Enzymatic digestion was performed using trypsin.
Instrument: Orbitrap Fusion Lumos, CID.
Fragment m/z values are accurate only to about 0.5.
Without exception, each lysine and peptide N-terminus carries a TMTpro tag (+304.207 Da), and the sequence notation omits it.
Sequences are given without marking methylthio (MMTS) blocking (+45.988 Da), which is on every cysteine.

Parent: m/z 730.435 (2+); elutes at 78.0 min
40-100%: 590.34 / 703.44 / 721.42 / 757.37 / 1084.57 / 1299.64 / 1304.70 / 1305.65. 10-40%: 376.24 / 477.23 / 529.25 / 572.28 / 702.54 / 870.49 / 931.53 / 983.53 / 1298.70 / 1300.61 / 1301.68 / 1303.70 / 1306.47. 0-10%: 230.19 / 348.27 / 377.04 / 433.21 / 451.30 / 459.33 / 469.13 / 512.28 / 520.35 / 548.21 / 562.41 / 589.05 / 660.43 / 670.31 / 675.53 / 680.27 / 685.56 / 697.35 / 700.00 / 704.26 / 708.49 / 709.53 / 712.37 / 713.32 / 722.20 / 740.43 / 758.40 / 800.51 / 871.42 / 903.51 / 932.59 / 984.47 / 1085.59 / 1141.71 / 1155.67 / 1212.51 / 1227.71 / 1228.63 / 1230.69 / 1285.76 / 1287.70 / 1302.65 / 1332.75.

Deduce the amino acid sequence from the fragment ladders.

With m/z 730.435 and charge 2+, the precursor has a neutral mass of 1458.855 Da.

The y-ion series, read from the C-terminus, with a start of 19.018 (water plus a proton):
y? 529.25: +510.23 = an unresolved gap
y? 660.43: +131.18 = M
y? 757.37: +96.94 = P
y? 870.49: +113.12 = L/I
y? 983.53: +113.04 = L/I
y? 1084.57: +101.04 = T
Going from the last y ion to the whole peptide (MH+): 375.29 = A with the terminal +304.21

b-ion series, N-terminus onward, starting at 1.007 (a proton):
b1 376.24: +375.23 = A with the terminal +304.21
b2 477.23: +100.99 = T
b3 590.34: +113.11 = L/I
b4 703.44: +113.10 = L/I
b5 800.51: +97.07 = P
b6 931.53: +131.02 = M
b8 1141.71: +210.18 = a gap that fits L/I + P (order open)
b9 1228.63: +86.92 = S
b10 1285.76: +57.13 = G
Step from the last b ion to MH+ less water: 156.09 = R

What the steps support is ATLLPM[210.18]SGR; they leave the rest open. Mass does not tell L from I, so L stands for either.

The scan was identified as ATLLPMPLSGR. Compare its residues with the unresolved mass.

Gap 210.18 -> PL (210.137)
Total: 1458.855 Da calculated, 1458.855 Da from the precursor.

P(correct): 99%
Labelled peaks: a(1)+ at 348.27, b(1)+ at 376.24, b(2)-H2O+ at 459.33, b(2)+ at 477.23, y(5)-NH3+ at 512.28, y(5)+ at 529.25, a(3)+ at 562.41, b(3)-H2O+ at 572.28, b(3)+ at 590.34, y(6)+ at 660.43, a(4)+ at 675.53, b(4)-H2O+ at 685.56, b(4)+ at 703.44, b(4)+ M+1 at 704.26, precursor-H2O++ at 721.42, y(7)-NH3+ at 740.43, y(7)+ at 757.37, y(7)+ M+1 at 758.40, b(5)+ at 800.51, y(8)+ at 870.49, y(8)+ M+1 at 871.42, a(6)+ at 903.51, b(6)+ at 931.53, b(6)+ M+1 at 932.59, y(9)+ at 983.53, y(9)+ M+1 at 984.47, y(10)+ at 1084.57, y(10)+ M+1 at 1085.59, b(8)+ at 1141.71, b(9)+ at 1228.63, b(10)+ at 1285.76